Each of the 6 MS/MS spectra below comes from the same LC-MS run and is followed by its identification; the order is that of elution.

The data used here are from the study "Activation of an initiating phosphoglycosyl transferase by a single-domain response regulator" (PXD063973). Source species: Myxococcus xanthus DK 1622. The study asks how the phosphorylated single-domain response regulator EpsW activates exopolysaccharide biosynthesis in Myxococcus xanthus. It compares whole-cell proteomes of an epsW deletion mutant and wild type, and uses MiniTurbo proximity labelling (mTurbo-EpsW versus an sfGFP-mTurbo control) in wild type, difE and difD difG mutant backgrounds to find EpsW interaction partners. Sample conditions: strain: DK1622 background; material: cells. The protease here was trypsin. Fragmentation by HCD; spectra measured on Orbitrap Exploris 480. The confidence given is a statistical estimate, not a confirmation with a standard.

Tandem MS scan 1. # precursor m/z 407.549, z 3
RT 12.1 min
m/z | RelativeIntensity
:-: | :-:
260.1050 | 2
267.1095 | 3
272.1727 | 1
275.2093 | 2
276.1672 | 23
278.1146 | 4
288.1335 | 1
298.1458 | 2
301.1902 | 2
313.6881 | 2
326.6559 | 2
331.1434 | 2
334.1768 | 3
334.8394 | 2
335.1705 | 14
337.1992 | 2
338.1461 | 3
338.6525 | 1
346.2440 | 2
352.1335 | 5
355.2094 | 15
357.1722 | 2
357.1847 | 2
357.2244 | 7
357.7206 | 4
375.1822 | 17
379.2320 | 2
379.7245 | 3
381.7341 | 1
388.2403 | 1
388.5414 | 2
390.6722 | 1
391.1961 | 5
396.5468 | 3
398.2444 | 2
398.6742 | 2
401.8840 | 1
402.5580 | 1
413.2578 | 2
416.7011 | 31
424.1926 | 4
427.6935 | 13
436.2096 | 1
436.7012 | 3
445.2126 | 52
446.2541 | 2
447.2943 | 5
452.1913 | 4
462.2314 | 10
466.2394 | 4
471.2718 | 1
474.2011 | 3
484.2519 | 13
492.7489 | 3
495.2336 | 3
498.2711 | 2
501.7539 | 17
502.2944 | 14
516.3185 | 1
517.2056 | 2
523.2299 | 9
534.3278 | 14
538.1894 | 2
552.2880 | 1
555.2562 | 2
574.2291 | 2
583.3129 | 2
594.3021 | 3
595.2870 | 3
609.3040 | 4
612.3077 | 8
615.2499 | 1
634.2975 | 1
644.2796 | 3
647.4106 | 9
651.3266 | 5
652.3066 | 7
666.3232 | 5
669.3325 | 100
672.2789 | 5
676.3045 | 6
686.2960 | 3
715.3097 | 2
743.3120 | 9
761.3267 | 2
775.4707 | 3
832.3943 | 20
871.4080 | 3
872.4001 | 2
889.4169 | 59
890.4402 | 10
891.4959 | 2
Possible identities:
* GC(+57.02)IDQLSTAKK | probable
PTMs: carbamidomethylation on C2; Explained intensity: 9%; Organism: Myxococcus xanthus; Measured neutral mass: 1219.625 Da; Residues whose order the peaks leave open: none
What each peak is: 275.21: y2 | 346.24: y3 | 447.29: y4 | 534.33: y5 | 647.41: y6 | 775.47: y7 | 388.24: y7++ | 502.29: y9++ | 388.54: y10+++ | 331.14: b3 | 574.23: b5 | 516.32: y5-H2O | 379.23: y7-H2O++ | 379.72: y7-NH3++
Likely co-fragmented peptide: GYIGYGQEHAK (3+, m/z 408.20): 334.18: b3 | 355.21: y3 | 391.20: b4 | 484.25: y4 | 612.31: y5 | 669.33: y6 | 832.39: y7 | 889.42: y8

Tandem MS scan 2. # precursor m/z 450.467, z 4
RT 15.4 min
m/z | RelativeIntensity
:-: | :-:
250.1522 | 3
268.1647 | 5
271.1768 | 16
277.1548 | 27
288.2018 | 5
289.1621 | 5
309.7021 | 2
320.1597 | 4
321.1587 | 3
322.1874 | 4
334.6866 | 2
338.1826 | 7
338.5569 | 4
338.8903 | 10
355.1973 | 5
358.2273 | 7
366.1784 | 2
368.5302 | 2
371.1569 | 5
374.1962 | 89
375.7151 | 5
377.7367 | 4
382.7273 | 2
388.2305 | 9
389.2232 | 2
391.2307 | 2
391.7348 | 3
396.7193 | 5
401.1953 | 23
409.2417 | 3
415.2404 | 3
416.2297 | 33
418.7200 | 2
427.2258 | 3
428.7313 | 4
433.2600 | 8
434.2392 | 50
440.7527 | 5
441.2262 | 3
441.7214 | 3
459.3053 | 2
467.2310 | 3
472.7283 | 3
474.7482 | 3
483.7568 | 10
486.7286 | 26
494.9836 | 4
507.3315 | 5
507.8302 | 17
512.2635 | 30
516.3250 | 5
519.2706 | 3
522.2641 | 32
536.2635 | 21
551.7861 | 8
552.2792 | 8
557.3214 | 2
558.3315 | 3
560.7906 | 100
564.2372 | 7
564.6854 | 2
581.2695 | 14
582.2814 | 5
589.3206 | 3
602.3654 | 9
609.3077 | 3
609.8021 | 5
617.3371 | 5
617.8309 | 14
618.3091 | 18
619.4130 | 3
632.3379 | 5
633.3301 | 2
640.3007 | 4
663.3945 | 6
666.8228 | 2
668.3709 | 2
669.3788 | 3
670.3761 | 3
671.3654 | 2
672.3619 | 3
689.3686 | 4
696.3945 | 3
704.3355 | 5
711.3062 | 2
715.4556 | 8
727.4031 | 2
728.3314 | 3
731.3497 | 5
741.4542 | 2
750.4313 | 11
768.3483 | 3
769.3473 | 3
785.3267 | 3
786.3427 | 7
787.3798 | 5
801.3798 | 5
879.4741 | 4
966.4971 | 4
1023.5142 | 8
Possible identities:
* TRDAERENVFNEYR | probable
PTMs: none; Explained intensity: 11%; Organism: Myxococcus xanthus; Measured neutral mass: 1797.839 Da; Residues whose order the peaks leave open: T1-N8, Y13-R14
What each peak is: 338.18: y2 | 467.23: y3 | 581.27: y4 | 728.33: y5 | 486.73: b8++ | 536.26: b9++ | 609.80: b10++ | 666.82: b11++ | 731.35: b12++ | 321.16: y2-NH3 | 564.24: y4-NH3 | 711.31: y5-NH3
Likely co-fragmented peptide: IDPGSESFKVNR (3+, m/z 450.23): 289.16: y2 | 388.23: y3 | 516.33: y4 | 663.39: y5 | 750.43: y6 | 879.47: y7 | 966.50: y8

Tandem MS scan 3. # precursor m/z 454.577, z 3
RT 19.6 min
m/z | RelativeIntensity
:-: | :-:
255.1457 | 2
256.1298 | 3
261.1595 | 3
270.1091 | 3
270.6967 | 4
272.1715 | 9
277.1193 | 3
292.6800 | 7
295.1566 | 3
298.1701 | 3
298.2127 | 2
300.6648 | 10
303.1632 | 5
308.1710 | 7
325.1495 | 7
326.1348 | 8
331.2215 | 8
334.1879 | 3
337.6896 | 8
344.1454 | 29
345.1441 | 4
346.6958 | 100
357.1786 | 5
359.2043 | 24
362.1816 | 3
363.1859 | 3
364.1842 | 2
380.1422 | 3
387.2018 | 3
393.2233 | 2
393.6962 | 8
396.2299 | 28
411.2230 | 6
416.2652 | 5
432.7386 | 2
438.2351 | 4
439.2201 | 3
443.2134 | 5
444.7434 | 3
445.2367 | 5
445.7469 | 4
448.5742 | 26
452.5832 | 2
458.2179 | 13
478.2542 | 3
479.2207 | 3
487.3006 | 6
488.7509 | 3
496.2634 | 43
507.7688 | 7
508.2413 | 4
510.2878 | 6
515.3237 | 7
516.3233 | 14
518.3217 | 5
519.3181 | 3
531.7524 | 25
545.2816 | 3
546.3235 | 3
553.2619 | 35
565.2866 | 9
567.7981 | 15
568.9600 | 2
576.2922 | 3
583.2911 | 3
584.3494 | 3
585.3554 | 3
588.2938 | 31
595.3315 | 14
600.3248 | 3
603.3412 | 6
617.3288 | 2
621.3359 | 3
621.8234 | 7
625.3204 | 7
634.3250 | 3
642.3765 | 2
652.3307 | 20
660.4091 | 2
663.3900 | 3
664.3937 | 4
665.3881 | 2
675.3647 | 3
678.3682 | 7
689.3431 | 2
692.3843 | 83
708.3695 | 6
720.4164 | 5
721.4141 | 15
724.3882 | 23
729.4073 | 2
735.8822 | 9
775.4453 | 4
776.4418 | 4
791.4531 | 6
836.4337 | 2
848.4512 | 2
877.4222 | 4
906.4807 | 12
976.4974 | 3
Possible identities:
* QVDIDVPVHSPR | secure
PTMs: none; Explained intensity: 56%; Organism: Myxococcus xanthus; Measured neutral mass: 1360.709 Da; Residues whose order the peaks leave open: P11-R12
What each peak is: 272.17: y2 | 359.20: y3 | 496.26: y4 | 595.33: y5 | 298.17: y5++ | 692.38: y6 | 346.70: y6++ | 791.45: y7 | 396.23: y7++ | 906.48: y8 | 510.29: y9++ | 567.80: y10++ | 617.33: y11++ | 255.15: y2-NH3 | 478.25: y4-H2O | 675.36: y6-NH3 | 337.69: y6-H2O++ | 325.15: b3-H2O | 326.13: b3-NH3 | 438.24: b4-H2O | 439.22: b4-NH3 | 553.26: b5-H2O | 652.33: b6-H2O | 848.45: b8-H2O | 448.57: precursor-H2O+++ | 334.19: int(PVH) | 344.15: int(DID) | 411.22: int(DVPV) | 443.21: int(VDID)

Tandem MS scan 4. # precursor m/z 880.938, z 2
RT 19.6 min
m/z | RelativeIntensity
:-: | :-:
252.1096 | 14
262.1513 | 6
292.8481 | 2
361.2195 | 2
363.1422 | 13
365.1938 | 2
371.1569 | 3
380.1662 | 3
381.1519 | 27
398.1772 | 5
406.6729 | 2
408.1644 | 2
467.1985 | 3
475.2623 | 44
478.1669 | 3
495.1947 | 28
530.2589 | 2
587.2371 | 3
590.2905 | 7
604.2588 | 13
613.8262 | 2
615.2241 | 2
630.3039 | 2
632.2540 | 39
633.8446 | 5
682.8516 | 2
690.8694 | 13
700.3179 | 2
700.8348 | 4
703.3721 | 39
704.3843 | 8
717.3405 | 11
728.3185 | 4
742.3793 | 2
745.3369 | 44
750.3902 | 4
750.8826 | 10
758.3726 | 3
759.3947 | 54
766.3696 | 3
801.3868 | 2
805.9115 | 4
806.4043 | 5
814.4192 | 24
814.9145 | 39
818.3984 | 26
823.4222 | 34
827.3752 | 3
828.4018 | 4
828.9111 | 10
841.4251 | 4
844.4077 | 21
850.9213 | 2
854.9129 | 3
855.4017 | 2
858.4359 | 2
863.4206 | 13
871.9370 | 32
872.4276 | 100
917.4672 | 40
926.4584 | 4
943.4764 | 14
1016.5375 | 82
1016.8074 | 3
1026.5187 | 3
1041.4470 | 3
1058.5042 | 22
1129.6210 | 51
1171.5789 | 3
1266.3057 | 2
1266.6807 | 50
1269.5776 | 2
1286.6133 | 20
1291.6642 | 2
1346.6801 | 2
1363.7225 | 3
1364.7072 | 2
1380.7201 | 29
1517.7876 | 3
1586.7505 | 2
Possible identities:
* DQHNHIVVDLDNVSR | secure
PTMs: none; Explained intensity: 90%; Organism: Myxococcus xanthus; Measured neutral mass: 1759.861 Da; Residues whose order the peaks leave open: none
What each peak is: 262.15: y2 | 361.22: y3 | 475.26: y4 | 590.29: y5 | 703.37: y6 | 818.40: y7 | 917.47: y8 | 1016.54: y9 | 1129.62: y10 | 1266.68: y11 | 633.84: y11++ | 1380.72: y12 | 690.87: y12++ | 1517.79: y13 | 759.39: y13++ | 823.42: y14++ | 381.15: b3 | 495.19: b4 | 632.25: b5 | 745.34: b6 | 844.41: b7 | 943.48: b8 | 1058.50: b9 | 1171.58: b10 | 1286.61: b11 | 700.83: b12++ | 1586.75: b14 | 750.39: y13-H2O++ | 750.88: y13-NH3++ | 814.42: y14-H2O++ | 814.91: y14-NH3++ | 363.14: b3-H2O | 478.17: b4-NH3 | 615.22: b5-NH3 | 728.32: b6-NH3 | 827.38: b7-NH3 | 926.46: b8-NH3 | 1269.58: b11-NH3 | 467.20: a4 | 604.26: a5 | 717.34: a6 | 871.94: precursor-H2O++ | 872.43: precursor-NH3++ | 252.11: int(HN) | 365.19: int(NHI) | 380.17: int(QHN)

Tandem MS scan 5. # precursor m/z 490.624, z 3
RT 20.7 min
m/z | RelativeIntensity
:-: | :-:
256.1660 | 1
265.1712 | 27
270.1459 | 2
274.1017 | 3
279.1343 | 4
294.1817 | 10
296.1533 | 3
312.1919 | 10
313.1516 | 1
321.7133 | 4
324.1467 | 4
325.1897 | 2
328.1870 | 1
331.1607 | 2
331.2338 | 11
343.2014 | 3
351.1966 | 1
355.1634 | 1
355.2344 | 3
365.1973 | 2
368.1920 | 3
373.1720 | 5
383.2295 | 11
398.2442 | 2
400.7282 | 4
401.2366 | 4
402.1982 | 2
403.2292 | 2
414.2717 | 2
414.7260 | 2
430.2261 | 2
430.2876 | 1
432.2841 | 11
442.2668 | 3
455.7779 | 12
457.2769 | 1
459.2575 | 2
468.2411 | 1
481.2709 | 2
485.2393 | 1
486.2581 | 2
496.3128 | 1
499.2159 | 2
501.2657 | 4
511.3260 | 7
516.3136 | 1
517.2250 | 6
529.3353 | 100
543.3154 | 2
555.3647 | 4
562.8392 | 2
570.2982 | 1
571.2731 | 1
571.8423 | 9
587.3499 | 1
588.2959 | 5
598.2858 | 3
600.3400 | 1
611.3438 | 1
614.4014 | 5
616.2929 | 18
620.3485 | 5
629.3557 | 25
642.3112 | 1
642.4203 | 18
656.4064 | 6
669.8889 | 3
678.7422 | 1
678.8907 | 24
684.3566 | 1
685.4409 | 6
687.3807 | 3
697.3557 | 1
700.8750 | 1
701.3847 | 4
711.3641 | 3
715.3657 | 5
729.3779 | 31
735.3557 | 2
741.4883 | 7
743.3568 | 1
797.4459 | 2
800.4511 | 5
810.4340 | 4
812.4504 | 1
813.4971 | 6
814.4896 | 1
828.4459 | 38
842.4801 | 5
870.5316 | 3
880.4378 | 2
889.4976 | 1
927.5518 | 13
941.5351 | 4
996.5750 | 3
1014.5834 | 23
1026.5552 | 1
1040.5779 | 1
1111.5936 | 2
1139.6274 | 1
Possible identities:
* IVDKSGEVLPTLAK | secure
PTMs: none; Explained intensity: 72%; Organism: Myxococcus xanthus; Measured neutral mass: 1468.850 Da; Residues whose order the peaks leave open: L12-K14
What each peak is: 331.23: y3 | 432.28: y4 | 529.34: y5 | 265.17: y5++ | 642.42: y6 | 321.71: y6++ | 741.49: y7 | 870.53: y8 | 927.55: y9 | 1014.58: y10 | 571.84: y11++ | 629.36: y12++ | 678.89: y13++ | 328.19: b3 | 543.32: b5 | 600.34: b6 | 729.38: b7 | 365.20: b7++ | 828.45: b8 | 414.73: b8++ | 941.54: b9 | 1139.63: b11 | 414.27: y4-H2O | 511.33: y5-H2O | 256.17: y5-H2O++ | 996.58: y10-H2O | 562.84: y11-H2O++ | 620.35: y12-H2O++ | 669.89: y13-H2O++ | 711.36: b7-H2O | 810.43: b8-H2O | 701.38: a7 | 800.45: a8 | 274.10: int(SGE) | 294.18: int(LPT-H2O) | 312.19: int(LPT) | 313.15: int(DKS-H2O) | 331.16: int(DKS) | 373.17: int(SGEV) | 383.23: int(PTLA) | 402.20: int(KSGE)

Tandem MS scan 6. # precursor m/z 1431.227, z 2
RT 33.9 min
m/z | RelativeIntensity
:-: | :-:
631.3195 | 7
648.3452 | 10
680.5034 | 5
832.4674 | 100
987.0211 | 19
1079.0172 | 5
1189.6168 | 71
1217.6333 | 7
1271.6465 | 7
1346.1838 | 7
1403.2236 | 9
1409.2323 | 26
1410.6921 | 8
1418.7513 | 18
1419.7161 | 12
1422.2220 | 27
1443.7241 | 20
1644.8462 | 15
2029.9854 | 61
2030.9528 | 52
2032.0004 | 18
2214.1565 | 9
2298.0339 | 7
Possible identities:
* LGTPDYLEATRPEFPVGADLAPTGFAR | probable
PTMs: none; Explained intensity: 70%; Organism: Myxococcus xanthus; Measured neutral mass: 2860.439 Da; Residues whose order the peaks leave open: L1-G2, T3-D5, Y6-E8, A9-R11, P12-E13, F14-D19, L20-A21, P22-R27
What each peak is: 648.35: y6 | 832.47: y8 | 1418.75: y14 | 1644.85: y16 | 987.02: y19++ | 1189.62: y22++ | 1346.18: y25++ | 1217.63: b11 | 1443.72: b13 | 2029.99: b19 | 631.32: y6-NH3 | 1422.22: precursor-H2O++